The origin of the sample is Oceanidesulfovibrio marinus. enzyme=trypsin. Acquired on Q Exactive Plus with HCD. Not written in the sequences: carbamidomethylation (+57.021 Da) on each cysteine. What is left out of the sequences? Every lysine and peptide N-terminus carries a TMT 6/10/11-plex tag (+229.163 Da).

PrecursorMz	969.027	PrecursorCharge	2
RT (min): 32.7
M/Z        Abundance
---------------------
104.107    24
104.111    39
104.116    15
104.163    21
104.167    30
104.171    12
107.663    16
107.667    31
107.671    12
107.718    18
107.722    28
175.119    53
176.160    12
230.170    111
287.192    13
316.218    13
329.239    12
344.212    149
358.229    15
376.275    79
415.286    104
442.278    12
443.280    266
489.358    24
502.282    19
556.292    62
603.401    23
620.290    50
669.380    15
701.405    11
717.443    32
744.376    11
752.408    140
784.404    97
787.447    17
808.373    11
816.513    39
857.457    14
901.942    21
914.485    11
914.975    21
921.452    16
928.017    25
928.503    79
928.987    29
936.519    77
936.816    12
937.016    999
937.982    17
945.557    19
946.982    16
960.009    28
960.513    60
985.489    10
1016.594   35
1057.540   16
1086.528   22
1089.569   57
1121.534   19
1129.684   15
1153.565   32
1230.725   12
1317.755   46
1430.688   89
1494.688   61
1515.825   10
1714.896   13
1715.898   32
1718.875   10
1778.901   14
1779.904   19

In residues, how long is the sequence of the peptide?
Its length is 14 residues.

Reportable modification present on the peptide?
Yes. Modification list: oxidation on M3.

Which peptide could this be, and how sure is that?
GAM(ox)DSTIAEVNNLK
Posterior probability: 99%
Also possible: none

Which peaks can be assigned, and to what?
230.170 -> tag ion, 1430.688 -> b12-18, 376.275 -> y1, 556.292 -> b4-64, 960.513 -> parent-17^2, 620.290 -> b4, 1317.755 -> y10, 816.513 -> y5, 1016.594 -> y7, 717.443 -> y4, 960.009 -> parent-18^2, 489.358 -> y2, 603.401 -> y3, 1121.534 -> b9, 945.557 -> y6, 921.452 -> b7, 1057.540 -> b9-64, 358.229 -> b2, 1129.684 -> y8, 857.457 -> b7-64, 287.192 -> b1, 1230.725 -> y9, 808.373 -> b6, 744.376 -> b6-64, 1515.825 -> y12-64
Further peaks fit a co-eluting peptide: NVPEDSNTPTFAM(ox)LR, charge 2, m/z 968.99; its peaks: 175.119 -> y1, 443.280 -> b2, 669.380 -> b4, 784.404 -> b5, 1086.528 -> b8, 1153.565 -> y10, 1494.688 -> y13